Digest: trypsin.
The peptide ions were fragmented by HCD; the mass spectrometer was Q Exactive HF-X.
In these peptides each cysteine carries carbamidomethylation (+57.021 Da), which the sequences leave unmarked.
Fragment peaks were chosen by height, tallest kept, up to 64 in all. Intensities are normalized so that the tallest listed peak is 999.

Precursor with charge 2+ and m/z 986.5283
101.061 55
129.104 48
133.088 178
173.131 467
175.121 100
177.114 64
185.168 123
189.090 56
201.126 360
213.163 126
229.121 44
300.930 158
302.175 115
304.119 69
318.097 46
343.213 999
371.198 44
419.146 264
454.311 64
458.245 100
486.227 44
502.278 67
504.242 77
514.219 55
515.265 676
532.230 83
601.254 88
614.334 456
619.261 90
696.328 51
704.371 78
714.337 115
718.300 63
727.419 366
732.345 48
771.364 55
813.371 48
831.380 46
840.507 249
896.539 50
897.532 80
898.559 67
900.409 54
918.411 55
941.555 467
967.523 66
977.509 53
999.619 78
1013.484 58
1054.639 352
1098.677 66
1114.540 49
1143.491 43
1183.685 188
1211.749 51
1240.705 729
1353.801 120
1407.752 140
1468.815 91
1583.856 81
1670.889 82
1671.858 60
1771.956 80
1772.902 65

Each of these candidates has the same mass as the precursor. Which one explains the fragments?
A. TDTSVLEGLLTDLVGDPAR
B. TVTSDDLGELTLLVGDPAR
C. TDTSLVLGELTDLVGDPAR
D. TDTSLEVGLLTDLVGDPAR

Final answer: B, TVTSDDLGELTLLVGDPAR.

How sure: very strong, 99%
Peaks accounted for: 343.213 [y3]; 1240.705 [y12]; 515.265 [y5]; 941.555 [y9]; 173.131 [a2]; 614.334 [y6]; 727.419 [y7]; 201.126 [b2]; 1054.639 [y10]; 419.146 [internal TSDD]; 840.507 [y8]; 1183.685 [y11]; 213.163 [internal LV]; 185.168 [internal LV-CO]; 1353.801 [y13]; 302.175 [b3]; 714.337 [b7-H2O]; 175.121 [y1]; 458.245 [y4]; 1468.815 [y14]; 619.261 [b6]; 601.254 [b6-H2O]; 1670.889 [y16]; 1583.856 [y15]; 504.242 [b5]; 304.119 [internal TSD]; 1013.484 [b10-H2O]; 189.090 [internal TS]; 918.411 [b9]; 771.364 [b8-H2O]; 900.409 [b9-H2O]; 1114.540 [b11-H2O]; 732.345 [b7]; 318.097 [internal SDD]; 229.121 [internal DL]; 371.198 [b4-H2O]; 486.227 [b5-H2O]